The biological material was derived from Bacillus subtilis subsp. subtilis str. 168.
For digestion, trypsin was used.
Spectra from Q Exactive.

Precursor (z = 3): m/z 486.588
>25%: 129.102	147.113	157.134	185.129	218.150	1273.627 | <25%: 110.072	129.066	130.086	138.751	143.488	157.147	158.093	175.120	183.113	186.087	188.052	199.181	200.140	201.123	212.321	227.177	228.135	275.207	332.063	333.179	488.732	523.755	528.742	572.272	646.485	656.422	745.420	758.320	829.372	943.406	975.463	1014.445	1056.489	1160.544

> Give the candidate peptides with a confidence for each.
ALINAGHRYEN(deam)AK
Assignment confidence: 99%
Other candidates: none close

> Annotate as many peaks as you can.
157.134 a2 | 218.150 y2 | 129.102 y1-H2O | 185.129 b2 | 147.113 y1 | 1273.627 y11 | 1160.544 y10 | 130.086 y1-NH3 | 199.181 internal LI-CO | 228.135 internal IN | 200.140 y2-H2O | 158.093 internal NA-CO | 523.755 y9++ | 186.087 internal NA | 110.072 Imm-H | 227.177 internal LI | 201.123 y2-NH3 | 333.179 y3 | 975.463 y8 | 129.066 internal AG

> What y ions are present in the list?
y1, y2, y3, y8, y9, y10 and y11.

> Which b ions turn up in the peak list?
b2.